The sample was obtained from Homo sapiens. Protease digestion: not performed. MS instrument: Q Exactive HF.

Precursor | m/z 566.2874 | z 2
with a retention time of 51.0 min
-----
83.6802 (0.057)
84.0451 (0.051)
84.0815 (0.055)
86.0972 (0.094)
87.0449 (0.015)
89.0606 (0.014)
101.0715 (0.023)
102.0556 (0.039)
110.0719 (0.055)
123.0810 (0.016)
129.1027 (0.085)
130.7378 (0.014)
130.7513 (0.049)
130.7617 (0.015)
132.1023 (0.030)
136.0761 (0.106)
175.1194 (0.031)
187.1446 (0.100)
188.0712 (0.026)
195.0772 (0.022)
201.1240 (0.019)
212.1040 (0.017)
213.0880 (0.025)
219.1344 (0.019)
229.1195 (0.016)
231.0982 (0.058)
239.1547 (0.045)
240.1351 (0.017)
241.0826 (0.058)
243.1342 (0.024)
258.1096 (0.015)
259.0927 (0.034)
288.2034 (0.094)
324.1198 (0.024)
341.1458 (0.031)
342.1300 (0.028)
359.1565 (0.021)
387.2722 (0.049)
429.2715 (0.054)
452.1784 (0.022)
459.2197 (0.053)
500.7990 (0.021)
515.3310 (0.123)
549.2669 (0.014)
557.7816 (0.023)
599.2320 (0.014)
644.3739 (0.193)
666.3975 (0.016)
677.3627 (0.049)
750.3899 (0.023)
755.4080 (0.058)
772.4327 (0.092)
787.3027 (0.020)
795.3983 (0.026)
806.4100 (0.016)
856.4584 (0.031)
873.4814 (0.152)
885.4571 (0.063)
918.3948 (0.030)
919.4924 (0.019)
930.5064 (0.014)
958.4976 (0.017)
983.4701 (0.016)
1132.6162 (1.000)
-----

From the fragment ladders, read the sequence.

The precursor is at m/z 566.2874, its charge is 2+, and its neutral mass is 1130.560 Da.

y series (read from the C-terminus; start 19.018, water plus a proton):
y1 132.1023: +113.0845 = L/I
y2 288.2034: +156.1011 = R
y3 387.2722: +99.0688 = V
y4 515.3310: +128.0588 = Q
y5 644.3739: +129.0429 = E
y6 772.4327: +128.0588 = Q
y7 873.4814: +101.0487 = T
What is left from the last y ion to MH+: 258.09 = tentatively E + E

From these steps alone: <gap 258.09>TQEQVRL. L stands for leucine or isoleucine, which have the same mass.

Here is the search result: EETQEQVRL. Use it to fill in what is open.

258.09 Da is EE, whose residues add up to 258.085.
Calculated mass 1130.557 Da; observed 1130.560 Da.

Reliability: high, 99%
Peak assignments: y5 = 644.37; y7 = 873.48; y4 = 515.33; Imm-L/I = 86.10; y2 = 288.20; y6 = 772.43; b2-H2O = 241.08; y6-NH3 = 755.41; a2 = 231.10; Imm-E-H2O = 84.05; y3 = 387.27; a1 = 102.06; b2 = 259.09; y7-NH3 = 856.46; internal ETQ-H2O = 341.15; y1 = 132.10; b3-H2O = 342.13; Imm-Q = 101.07; internal ETQ = 359.16; b5-H2O = 599.23
Further peaks fit a co-eluting peptide: GRLEPLYER/2 at m/z 566.81, with y1 = 175.12; b6 = 666.40; y5 = 677.36; y6 = 806.41; y7 = 919.49; b8 = 958.50